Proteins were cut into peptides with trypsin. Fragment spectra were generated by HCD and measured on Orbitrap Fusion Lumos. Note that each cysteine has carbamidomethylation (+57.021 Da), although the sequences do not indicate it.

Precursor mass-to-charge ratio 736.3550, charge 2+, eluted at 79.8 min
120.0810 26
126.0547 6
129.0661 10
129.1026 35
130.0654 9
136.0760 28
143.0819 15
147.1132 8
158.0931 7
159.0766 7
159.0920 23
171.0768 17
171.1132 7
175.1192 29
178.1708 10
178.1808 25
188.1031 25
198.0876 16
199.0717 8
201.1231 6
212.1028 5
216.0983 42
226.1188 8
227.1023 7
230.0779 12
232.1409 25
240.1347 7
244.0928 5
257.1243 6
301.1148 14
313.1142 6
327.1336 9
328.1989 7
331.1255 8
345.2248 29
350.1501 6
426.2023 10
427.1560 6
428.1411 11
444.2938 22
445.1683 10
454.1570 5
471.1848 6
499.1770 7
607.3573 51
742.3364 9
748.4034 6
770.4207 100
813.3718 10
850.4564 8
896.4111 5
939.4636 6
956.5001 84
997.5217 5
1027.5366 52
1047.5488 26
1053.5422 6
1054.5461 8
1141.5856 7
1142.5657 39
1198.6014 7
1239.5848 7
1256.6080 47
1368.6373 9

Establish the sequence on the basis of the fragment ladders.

Taking the precursor at m/z 736.3550 with its charge of 2+, we get a neutral mass of 1470.695 Da.

y ladder, starting at 19.018 for water plus a proton, read from the C-terminus:
y1 175.1192: +156.1014 = R
y2 232.1409: +57.0217 = G
y3 345.2248: +113.0839 = L/I
y4 444.2938: +99.0690 = V
y5 607.3573: +163.0635 = Y
y6 770.4207: +163.0634 = Y
y7 956.5001: +186.0794 = W
y8 1027.5366: +71.0365 = A
y9 1142.5657: +115.0291 = D
y10 1256.6080: +114.0423 = N
End of the y ladder to MH+: 215.09 = a gap (could be N + T, or Q + S, in either order)

b ladder, read from the N-terminal end, beginning with a proton (1.007):
b2 216.0983: +215.0910 = a gap (could be N + T, or Q + S, in either order)
b4 445.1683: +229.0700 = a gap (could be D + N, in either order)

That gives {215.0910}NDAWYYVLGR; these steps do not settle the rest. Mass does not tell L from I, so L stands for either.

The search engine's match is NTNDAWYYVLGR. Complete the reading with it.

215.0910 = NT (calculated 215.091)
The whole peptide comes to 1470.689 Da, against 1470.695 measured.

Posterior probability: 99%
Ion assignments:
175.1192: y1 +R
232.1409: y2 +G
345.2248: y3 +L
444.2938: y4 +V
607.3573: y5 +Y
770.4207: y6 +Y
956.5001: y7 +W
1027.5366: y8 +A
1142.5657: y9 +D
1256.6080: y10 +N
216.0983: b2 +NT
445.1683: b4 +ND
158.0931: y1-NH3
328.1989: y3-NH3
1239.5848: y10-NH3
198.0876: b2-H2O
199.0717: b2-NH3
313.1142: b3-NH3
427.1560: b4-H2O
428.1411: b4-NH3
499.1770: b5-NH3
188.1031: a2
171.1132: internal-LG
230.0779: internal-ND
301.1148: internal-NDA
327.1336: internal-YY
331.1255: internal-TND
350.1501: internal-WY
426.2023: internal-YYV
136.0760: immonium Y
159.0920: immonium W